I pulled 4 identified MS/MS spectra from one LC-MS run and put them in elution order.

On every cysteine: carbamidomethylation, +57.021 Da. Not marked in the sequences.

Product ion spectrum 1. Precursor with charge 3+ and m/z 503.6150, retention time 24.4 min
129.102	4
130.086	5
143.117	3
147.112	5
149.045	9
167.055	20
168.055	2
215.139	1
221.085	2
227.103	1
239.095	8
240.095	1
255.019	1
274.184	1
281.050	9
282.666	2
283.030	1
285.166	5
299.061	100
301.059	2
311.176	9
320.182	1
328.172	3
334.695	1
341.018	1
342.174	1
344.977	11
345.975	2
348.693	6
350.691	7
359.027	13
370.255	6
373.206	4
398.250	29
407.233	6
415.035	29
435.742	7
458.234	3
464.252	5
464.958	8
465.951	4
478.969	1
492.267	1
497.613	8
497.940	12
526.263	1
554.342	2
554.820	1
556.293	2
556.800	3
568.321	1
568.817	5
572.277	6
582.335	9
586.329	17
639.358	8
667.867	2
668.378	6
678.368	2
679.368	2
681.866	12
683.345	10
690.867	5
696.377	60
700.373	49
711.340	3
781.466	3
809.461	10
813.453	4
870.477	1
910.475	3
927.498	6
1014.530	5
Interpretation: RQLPSGGLNGRPEK (0.99)
Monoisotopic mass: 1507.8219 Da
Measured neutral mass: 1507.823 Da
Order not fixed by the main ion series: R1-Q2, G10-R11, P12-E13
Peak assignments: b7 = 696.377, y6 = 700.373, b3 = 398.250, y5 = 586.329, precursor-17^3+ = 497.940, b13^2+ = 681.866, b8 = 809.461, y6-17 = 683.345, b6-18^2+ = 311.176, b5 = 582.335, precursor-18^3+ = 497.613, b6 = 639.358, y6^2+ = 350.691, y8^2+ = 435.742, b7^2+ = 348.693, y9 = 927.498, a3 = 370.255, y7^2+ = 407.233, a7 = 668.378, b2 = 285.166, y1 = 147.112, y9^2+ = 464.252, y10 = 1014.530, b11^2+ = 568.817, y1-17 = 130.086, y7 = 813.453, y3 = 373.206, y1-18 = 129.102, a8 = 781.466, internal-NGR = 328.172, y9-17 = 910.475, y13-18^2+ = 667.867, a5 = 554.342, b5-18^2+ = 282.666, y11^2+ = 556.293, b7-18 = 678.368, y8 = 870.477, internal-PSGGLN = 526.263, y5-18 = 568.321, b6^2+ = 320.182, internal-PE = 227.103, y6-17^2+ = 342.174

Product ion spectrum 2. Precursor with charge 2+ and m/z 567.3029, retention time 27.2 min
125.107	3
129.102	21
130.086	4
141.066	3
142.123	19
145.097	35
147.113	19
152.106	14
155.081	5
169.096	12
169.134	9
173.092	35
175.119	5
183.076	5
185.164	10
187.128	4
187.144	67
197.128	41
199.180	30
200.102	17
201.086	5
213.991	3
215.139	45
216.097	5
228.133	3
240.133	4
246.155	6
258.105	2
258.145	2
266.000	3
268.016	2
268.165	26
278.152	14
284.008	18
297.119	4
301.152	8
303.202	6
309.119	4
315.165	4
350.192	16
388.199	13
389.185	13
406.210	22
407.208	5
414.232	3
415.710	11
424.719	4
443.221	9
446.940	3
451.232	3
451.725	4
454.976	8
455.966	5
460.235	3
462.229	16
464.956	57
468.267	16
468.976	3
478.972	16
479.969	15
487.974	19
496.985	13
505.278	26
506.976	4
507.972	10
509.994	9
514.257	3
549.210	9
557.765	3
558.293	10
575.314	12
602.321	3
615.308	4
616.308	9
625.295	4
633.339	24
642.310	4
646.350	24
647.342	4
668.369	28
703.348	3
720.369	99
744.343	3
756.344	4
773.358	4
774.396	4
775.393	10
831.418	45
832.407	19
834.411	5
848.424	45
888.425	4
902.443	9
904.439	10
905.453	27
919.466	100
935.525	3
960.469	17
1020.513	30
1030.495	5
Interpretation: LTAQSQVQMK (0.99)
Monoisotopic mass: 1132.5910 Da
Measured neutral mass: 1132.591 Da
Order not fixed by the main ion series: none
Peak assignments: y8 = 919.466, y6 = 720.369, a2 = 187.144, b2 = 215.139, y7 = 848.424, b2-18 = 197.128, internal-TA-28 = 145.097, internal-TA = 173.092, y9 = 1020.513, y4 = 505.278, b3-18 = 268.165, y5 = 633.339, y3 = 406.210, y1-18 = 129.102, y1 = 147.113, internal-AQ = 200.102, y2 = 278.152, y3-17 = 389.185, y3-18 = 388.199, y7-18^2+ = 415.710, precursor-18^2+ = 558.293, internal-QSQV = 443.221, y8-17 = 902.443, y5-17 = 616.308, internal-TAQ = 301.152, internal-TA-18 = 155.081, internal-QS = 216.097, y1-17 = 130.086, internal-SQV = 315.165, y8-17^2+ = 451.725, y7^2+ = 424.719, internal-QV = 228.133, y6-17 = 703.348, y8-18^2+ = 451.232, b4 = 414.232, y8^2+ = 460.235

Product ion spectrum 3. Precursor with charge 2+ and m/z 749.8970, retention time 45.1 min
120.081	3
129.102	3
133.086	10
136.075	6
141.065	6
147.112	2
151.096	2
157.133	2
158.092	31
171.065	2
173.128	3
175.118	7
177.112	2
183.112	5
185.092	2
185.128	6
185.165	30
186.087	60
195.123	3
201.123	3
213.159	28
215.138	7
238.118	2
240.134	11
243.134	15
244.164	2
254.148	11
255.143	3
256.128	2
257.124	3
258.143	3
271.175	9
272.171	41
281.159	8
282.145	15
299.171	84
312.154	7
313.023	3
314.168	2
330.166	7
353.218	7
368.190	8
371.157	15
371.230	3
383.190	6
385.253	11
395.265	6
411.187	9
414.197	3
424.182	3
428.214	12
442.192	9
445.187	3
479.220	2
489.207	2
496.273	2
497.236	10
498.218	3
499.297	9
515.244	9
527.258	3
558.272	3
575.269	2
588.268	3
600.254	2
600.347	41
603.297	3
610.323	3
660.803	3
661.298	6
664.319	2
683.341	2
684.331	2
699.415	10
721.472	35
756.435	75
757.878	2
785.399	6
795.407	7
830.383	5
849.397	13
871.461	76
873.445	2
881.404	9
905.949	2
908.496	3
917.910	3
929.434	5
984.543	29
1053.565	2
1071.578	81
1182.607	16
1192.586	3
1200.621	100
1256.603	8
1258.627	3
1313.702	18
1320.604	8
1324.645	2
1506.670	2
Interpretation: NAIESLDGVTNLPR (0.99)
Monoisotopic mass: 1497.7787 Da
Measured neutral mass: 1497.779 Da
Order not fixed by the main ion series: N1-A2
Peak assignments: y11 = 1200.621, b3 = 299.171, y10 = 1071.578, y8 = 871.461, y7 = 756.435, b2 = 186.087, y2 = 272.171, y5 = 600.347, a2 = 158.092, y9 = 984.543, y12 = 1313.702, y11-18 = 1182.607, b3-17 = 282.145, internal-IE = 243.134, b4 = 428.214, internal-GVT-18 = 240.134, y3 = 385.253, y6 = 699.415, b5-18 = 497.236, b4-17 = 411.187, a3 = 271.175, b5 = 515.244, y4 = 499.297, b3-18 = 281.159, internal-IE-28 = 215.138, internal-IES = 330.166, y1 = 175.118, internal-IES-18 = 312.154, internal-AI = 185.128, internal-SL-18 = 183.112, internal-SL = 201.123, internal-SL-28 = 173.128, internal-GVT = 258.143, b6-18 = 610.323, y2-17 = 255.143, b5-17 = 498.218, internal-AIE = 314.168, internal-AI-28 = 157.133, y10-18 = 1053.565

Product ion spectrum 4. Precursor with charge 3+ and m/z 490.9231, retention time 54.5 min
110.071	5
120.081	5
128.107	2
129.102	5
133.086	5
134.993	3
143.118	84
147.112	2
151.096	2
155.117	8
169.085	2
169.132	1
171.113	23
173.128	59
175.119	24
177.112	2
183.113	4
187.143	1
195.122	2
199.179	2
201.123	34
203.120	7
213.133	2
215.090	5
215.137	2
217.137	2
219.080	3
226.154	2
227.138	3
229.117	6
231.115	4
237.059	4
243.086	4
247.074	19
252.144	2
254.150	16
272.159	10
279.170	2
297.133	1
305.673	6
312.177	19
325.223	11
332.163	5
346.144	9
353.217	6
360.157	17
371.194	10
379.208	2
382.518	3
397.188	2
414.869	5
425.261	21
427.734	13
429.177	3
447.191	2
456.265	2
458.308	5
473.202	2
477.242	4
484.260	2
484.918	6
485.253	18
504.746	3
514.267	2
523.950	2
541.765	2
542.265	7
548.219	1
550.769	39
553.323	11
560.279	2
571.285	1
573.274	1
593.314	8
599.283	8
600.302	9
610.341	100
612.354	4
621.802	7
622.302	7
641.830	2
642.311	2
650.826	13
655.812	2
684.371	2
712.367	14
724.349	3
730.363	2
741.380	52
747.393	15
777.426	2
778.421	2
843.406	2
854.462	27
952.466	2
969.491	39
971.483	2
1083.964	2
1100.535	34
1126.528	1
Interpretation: GLTVMDLMGQLHR (0.99)
Monoisotopic mass: 1469.7483 Da
Measured neutral mass: 1469.747 Da
Order not fixed by the main ion series: G1-L2
Peak assignments: y5 = 610.341, a2 = 143.118, internal-TV-28 = 173.128, y6 = 741.380, y9^2+ = 550.769, y8 = 969.491, internal-TV = 201.123, y9 = 1100.535, y7 = 854.462, y1 = 175.119, b2 = 171.113, y3 = 425.261, internal-MD = 247.074, y2 = 312.177, y8^2+ = 485.253, internal-MDL = 360.157, b3-18 = 254.150, b7-18 = 712.367, y7^2+ = 427.734, y11^2+ = 650.826, y4 = 553.323, b3 = 272.159, y6^2+ = 371.194, internal-VMD = 346.144, y10^2+ = 600.302, y5-17 = 593.314, b6-18 = 599.283, internal-VM-28 = 203.120, b4-18 = 353.217, precursor-18^3+ = 484.918, y5^2+ = 305.673, internal-DL = 229.117, imm. H = 110.071, internal-TVM = 332.163, internal-VM = 231.115, internal-TV-18 = 183.113, y6-17 = 724.349, internal-MD-28 = 219.080, internal-TVMD = 447.191, internal-QLH = 379.208, b8-18 = 843.406, y9-18^2+ = 541.765, y8-17 = 952.466, y3^2+ = 213.133, y11-17^2+ = 642.311, y11-18^2+ = 641.830, internal-LT = 215.137, b5-18 = 484.260, internal-LT-28 = 187.143

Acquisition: The origin of the sample is Homo sapiens. The experiment used HCD for fragmentation.